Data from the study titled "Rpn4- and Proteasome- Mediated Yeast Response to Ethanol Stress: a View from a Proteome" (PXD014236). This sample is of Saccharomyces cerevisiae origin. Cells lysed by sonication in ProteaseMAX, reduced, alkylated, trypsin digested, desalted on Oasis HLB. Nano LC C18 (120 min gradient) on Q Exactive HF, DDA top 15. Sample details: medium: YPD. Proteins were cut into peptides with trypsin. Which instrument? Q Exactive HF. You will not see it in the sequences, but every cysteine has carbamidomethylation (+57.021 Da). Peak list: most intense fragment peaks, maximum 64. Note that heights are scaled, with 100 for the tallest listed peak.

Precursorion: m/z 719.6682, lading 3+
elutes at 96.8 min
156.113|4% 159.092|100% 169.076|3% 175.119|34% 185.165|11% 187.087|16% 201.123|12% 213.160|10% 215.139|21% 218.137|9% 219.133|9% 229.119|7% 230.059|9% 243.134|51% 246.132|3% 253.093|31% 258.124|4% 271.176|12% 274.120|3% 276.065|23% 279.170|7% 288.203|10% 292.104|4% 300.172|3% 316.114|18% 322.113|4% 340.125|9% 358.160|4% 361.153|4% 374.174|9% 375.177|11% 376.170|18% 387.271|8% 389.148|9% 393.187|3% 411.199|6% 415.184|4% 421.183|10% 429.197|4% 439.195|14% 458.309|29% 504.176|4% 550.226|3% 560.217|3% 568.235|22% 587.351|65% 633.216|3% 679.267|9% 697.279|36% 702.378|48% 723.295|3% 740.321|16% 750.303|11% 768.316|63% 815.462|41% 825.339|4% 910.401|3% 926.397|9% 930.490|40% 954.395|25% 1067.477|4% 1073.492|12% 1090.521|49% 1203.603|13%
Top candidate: HDSVEEAWLCDIDEAVIR
Probability correct: 0.99
Modified residues: only the fixed ones; Calculated mass: 2155.9844 Da; Error: -0.8 ppm; Intensity explained: 81%; Backbone bonds with an ion: 16 of 17; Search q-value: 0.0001; Source protein: Spermidine synthase SPE3 (SPE3, Q12074); Organism: Saccharomyces cerevisiae; Stretches of unproven order: H1-D2
Fragment matches:
| m/z | ion |
|---|---|
| 159.092 | Imm-W |
| 587.351 | y5 |
| 768.316 | b7 |
| 1090.521 | y9 |
| 702.378 | y6 |
| 815.462 | y7 |
| 930.490 | y8 |
| 697.279 | b6 |
| 175.119 | y1 |
| 253.093 | b2 |
| 458.309 | y4 |
| 954.395 | b8 |
| 276.065 | int CD |
| 568.235 | b5 |
| 316.114 | int DEA |
| 740.321 | a7 |
| 439.195 | b4 |
| 1203.603 | y10 |
| 1073.492 | y9-NH3 |
| 271.176 | y2-NH3 |
| 201.123 | int VE-CO |
| 750.303 | b7-H2O |
| 185.165 | int VI-CO |
| 421.183 | b4-H2O |
| 288.203 | y2 |
| 213.160 | int VI |
| 679.267 | b6-H2O |
| 340.125 | b3 |
| 926.397 | b16-H2O^2 |
| 389.148 | int LCD |
| 387.271 | y3 |
| 229.119 | int VE |
| 411.199 | a4 |
| 258.124 | int AW |
| 358.160 | int VEE |
| 1067.477 | b9 |
| 415.184 | int DEAV |
| 504.176 | int CDID |
| 322.113 | b3-H2O |
| 429.197 | int VEEA |
| 300.172 | int WL |
| 550.226 | b5-H2O |
| 274.120 | int LC |